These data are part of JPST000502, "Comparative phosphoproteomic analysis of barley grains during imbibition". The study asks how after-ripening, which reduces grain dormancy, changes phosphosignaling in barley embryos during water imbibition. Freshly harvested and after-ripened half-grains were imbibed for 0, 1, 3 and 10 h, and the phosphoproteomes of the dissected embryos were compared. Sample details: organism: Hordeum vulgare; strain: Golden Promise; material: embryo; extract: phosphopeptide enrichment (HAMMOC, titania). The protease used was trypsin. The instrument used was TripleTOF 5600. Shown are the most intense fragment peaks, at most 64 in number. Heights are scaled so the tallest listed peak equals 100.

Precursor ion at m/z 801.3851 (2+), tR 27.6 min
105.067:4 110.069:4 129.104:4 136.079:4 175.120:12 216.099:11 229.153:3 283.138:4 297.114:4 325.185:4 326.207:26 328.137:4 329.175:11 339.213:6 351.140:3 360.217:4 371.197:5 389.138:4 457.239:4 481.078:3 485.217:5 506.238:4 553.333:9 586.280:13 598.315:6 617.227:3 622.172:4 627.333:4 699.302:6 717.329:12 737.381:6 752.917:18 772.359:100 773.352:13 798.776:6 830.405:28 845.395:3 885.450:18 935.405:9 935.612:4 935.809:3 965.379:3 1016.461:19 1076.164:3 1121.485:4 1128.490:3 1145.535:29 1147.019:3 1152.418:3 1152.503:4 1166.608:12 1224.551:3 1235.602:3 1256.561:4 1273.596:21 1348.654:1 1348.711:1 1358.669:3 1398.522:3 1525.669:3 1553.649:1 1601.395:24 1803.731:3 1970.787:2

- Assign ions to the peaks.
  y_1 = 175.120, y_6 = 772.359, y_7 = 885.450, y_9 = 1145.535, y_10 = 1273.596, b_2 = 216.099, b_4 = 457.239, b_5 = 586.280, b_6 = 717.329, b_7 = 830.405, y_9-NH3 = 1128.490, y_10-NH3 = 1256.561, b_6-H2O = 699.302, internal-LQE = 371.197

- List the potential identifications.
  - SQLQEMIPEQQDR | 99%

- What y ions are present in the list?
  y1, y6, y7, y9 and y10.